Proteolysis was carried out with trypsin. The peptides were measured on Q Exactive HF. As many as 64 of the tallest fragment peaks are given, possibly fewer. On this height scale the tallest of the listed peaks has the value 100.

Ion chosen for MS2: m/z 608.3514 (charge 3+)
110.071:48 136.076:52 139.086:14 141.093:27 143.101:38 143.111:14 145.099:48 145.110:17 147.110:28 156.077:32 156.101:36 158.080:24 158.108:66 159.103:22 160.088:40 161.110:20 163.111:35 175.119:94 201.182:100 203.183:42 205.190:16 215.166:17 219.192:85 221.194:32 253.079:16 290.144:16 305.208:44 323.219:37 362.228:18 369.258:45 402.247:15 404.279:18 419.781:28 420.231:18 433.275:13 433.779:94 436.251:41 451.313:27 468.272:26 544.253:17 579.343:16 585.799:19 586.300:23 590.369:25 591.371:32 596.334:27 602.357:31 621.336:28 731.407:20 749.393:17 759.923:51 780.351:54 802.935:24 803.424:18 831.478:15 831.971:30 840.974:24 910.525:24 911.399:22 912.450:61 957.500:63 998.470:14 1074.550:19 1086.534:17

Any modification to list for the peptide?
Yes, the peptide bears an iTRAQ 8-plex tag on the N-terminus and an iTRAQ 8-plex tag on K1.

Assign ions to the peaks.
m/z 175.119: y1
m/z 433.779: b2 2+
m/z 957.500: y9
m/z 369.258: b1 2+
m/z 602.357: y6
m/z 731.407: y7
m/z 1086.534: y10
m/z 402.247: y4

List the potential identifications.
#1 (+304.21)-K(+304.21)EPEETVGLGR [99%]

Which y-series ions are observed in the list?
y1, y4, y6, y7, y9 and y10.

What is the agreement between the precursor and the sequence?
Calculated m/z: 608.3543; error: -4.7 ppm.

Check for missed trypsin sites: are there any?
Missed cleavage count: 1; located after K1.

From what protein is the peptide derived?
Gelsolin (C7M84_011321, A0A3R7MUZ7), residues 341 to 351.